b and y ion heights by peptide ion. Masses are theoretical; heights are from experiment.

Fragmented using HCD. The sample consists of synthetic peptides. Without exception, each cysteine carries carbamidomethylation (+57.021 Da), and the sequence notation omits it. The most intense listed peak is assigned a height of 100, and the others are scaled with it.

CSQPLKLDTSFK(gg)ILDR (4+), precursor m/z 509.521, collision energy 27
175.119 = 13 <y1>
248.070 = 10 <b2>
258.661 = 4 <y4^2>
290.146 = 20 <y2>
376.129 = 17 <b3>
379.730 = 22 <y5^2>
403.230 = 76 <y3>
414.226 = 2 <b7^2>
453.264 = 24 <y6^2>
471.739 = 9 <b8^2>
473.181 = 3 <b4>
483.940 = 2 <y11^3>
496.780 = 2 <y7^2>
507.257 = 15 <b12^3>
516.314 = 100 <y4>
522.263 = 5 <b9^2>
544.952 = 6 <b13^3>
547.304 = 7 <y8^2>
553.986 = 19 <y13^3>
565.779 = 7 <b10^2>
586.265 = 9 <b5>
604.817 = 4 <y9^2>
625.683 = 4 <y15^3>
639.313 = 7 <b11^2>
661.359 = 5 <y10^2>
714.360 = 2 <b6>
725.407 = 7 <y11^2>
758.452 = 15 <y5>
760.382 = 5 <b12^2>
830.475 = 9 <y13^2>
905.520 = 6 <y6>
942.471 = 3 <b8>
1043.519 = 3 <b9>
1130.551 = 7 <b10>
1277.620 = 1 <b11>

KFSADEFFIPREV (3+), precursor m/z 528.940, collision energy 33
250.645 = 13 <y4^2>
276.171 = 1 <b2>
307.187 = 2 <y5^2>
403.230 = 2 <y3>
500.283 = 100 <y4>
549.267 = 4 <b5>
613.367 = 16 <y5>
678.309 = 12 <b6>
760.435 = 13 <y6>
825.378 = 14 <b7>
972.446 = 12 <b8>

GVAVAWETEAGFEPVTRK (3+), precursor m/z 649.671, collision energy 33
147.113 = 4 <y1>
157.097 = 62 <b2>
228.134 = 100 <b3>
300.695 = 7 <y5^2>
303.214 = 4 <y2>
327.203 = 13 <b4>
398.240 = 6 <b5>
404.262 = 9 <y3>
438.751 = 2 <y7^2>
467.261 = 3 <y8^2>
502.780 = 8 <y9^2>
503.330 = 2 <y4>
567.301 = 6 <y10^2>
584.319 = 1 <b6>
600.383 = 74 <y5>
617.825 = 21 <y11^2>
682.346 = 22 <y12^2>
729.425 = 26 <y6>
775.386 = 33 <y13^2>
810.904 = 38 <y14^2>
860.439 = 9 <y15^2>
876.494 = 18 <y7>
895.957 = 14 <y16^2>
933.515 = 61 <y8>
1004.552 = 44 <y9>
1133.595 = 22 <y10>
1218.579 = 1 <b12>
1234.643 = 34 <y11>
1363.685 = 19 <y12>
1549.765 = 3 <y13>
1620.802 = 1 <y14>